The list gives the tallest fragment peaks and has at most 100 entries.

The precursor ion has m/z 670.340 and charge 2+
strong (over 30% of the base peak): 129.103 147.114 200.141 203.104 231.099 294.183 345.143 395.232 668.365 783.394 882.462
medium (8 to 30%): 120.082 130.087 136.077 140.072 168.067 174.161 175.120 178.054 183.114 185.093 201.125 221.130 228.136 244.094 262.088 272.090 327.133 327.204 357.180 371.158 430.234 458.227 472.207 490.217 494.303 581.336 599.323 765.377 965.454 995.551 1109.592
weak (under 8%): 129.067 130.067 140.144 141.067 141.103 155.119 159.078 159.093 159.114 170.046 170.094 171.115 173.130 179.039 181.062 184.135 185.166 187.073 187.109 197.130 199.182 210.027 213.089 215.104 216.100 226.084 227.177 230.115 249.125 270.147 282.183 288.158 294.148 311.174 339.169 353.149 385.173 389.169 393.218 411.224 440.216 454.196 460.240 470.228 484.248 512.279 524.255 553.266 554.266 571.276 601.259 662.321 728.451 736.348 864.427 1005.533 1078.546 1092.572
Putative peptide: TENLVDSSVTFK
Conf.: very strong, 99%
Mods: none
Formula: C58H94N14O22
Matched intensity: 70%
Cleavages seen: 10 of 11
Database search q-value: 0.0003
Protein match: Vesicle-associated membrane protein 7 (VAMP7, P51809)
Taxon: Homo sapiens
Annotation:
231.099: b2
203.104: a2
783.394: y7
345.143: b3
882.462: y8
395.232: y3
129.103: y1-H2O
200.141: internal NL-CO
668.365: y6
294.183: y2
147.114: y1
228.136: internal NL
120.082: imm. F
1109.592: y10
130.087: y1-NH3
995.551: y9
494.303: y4
244.094: internal EN
458.227: b4
581.336: y5
183.114: internal VT-H2O
430.234: a4
221.130: internal TF-CO
327.133: b3-H2O
765.377: y7-H2O
357.180: internal ENL
201.125: internal VT
327.204: internal NLV
226.084: internal EN-H2O
213.089: b2-H2O
389.169: internal VDSS
1092.572: y10-NH3
270.147: internal SVT-H2O
339.169: internal ENL-H2O
215.104: internal VD
187.109: internal SV
288.158: internal SVT
216.100: internal EN-CO
249.125: internal TF
173.130: internal VT-CO
159.114: internal SV-CO
440.216: b4-H2O

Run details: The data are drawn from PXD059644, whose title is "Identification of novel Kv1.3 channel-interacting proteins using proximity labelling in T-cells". Sample: Homo sapiens. The sample: strain: Jurkat clone E6-1; material: cells; medium: RPMI-1640 with 10% FBS. Digestion was done with trypsin. Analysis was carried out on Q Exactive. The software merged each recognised isotope cluster into one peak at charge 1.